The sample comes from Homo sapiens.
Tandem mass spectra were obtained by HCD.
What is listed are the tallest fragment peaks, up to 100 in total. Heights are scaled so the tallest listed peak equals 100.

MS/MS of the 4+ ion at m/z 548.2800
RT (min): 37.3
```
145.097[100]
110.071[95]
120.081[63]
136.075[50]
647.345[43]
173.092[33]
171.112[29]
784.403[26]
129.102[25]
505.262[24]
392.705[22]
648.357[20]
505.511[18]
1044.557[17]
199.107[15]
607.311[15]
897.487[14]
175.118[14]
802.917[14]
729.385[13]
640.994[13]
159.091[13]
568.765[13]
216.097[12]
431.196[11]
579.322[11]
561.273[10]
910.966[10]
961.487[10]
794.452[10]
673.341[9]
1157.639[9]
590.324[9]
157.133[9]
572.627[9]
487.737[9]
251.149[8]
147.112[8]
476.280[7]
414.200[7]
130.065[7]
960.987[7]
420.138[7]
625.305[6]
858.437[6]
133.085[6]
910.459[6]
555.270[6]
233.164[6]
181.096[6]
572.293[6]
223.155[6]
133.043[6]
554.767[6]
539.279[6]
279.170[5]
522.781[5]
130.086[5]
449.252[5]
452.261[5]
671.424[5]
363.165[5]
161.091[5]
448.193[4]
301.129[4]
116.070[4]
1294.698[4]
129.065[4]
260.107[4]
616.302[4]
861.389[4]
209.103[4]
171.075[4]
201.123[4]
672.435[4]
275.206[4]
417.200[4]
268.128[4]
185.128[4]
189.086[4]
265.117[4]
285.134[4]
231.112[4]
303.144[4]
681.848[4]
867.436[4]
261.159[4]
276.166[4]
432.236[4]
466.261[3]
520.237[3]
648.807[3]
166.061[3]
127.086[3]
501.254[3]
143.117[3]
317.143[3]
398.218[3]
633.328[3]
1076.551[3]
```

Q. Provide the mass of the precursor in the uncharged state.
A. Taking the proton mass 1.00728 off the m/z and then multiplying by 4 gives 2189.091 Da.

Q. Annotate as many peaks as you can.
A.
- 175.12: y(1)
- 276.17: y(2)
- 476.28: y(4)
- 590.32: y(5)
- 647.35: y(6)
- 784.40: y(7)
- 392.71: y(7)(2+)
- 897.49: y(8)
- 449.25: y(8)(2+)
- 1044.56: y(9)
- 522.78: y(9)(2+)
- 1157.64: y(10)
- 579.32: y(10)(2+)
- 1294.70: y(11)
- 432.24: y(11)(3+)
- 729.39: y(12)(2+)
- 802.92: y(13)(2+)
- 910.46: y(15)(2+)
- 607.31: y(15)(3+)
- 960.99: y(16)(2+)
- 640.99: y(16)(3+)
- 673.34: y(17)(3+)
- 505.26: y(17)(4+)
- 173.09: b(2)
- 858.44: y(14)-NH3(2+)
- 145.10: a(2)
- 161.09: int. TS-CO
- 171.08: int. TS-H2O
- 171.11: int. PT-CO
- 181.10: int. PT-H2O
- 189.09: int. TS
- 199.11: int. PT
- 201.12: int. SL
- 216.10: int. SQ
- 223.16: int. HL-CO
- 233.16: int. LF-CO
- 251.15: int. HL
- 261.16: int. LF
- 301.13: int. YH
- 317.14: int. TSQ
- 363.17: int. SQF
- 398.22: int. HLF
- 414.20: int. PTSQ
- 110.07: immonium H
- 120.08: immonium F
- 136.08: immonium Y
- 505.51: y(17)(4+) M+1
- 910.97: y(15)(2+) M+1
- 961.49: y(16)(2+) M+1

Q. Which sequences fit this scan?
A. TAPTSQFYHLFLHGNSLTR 0.90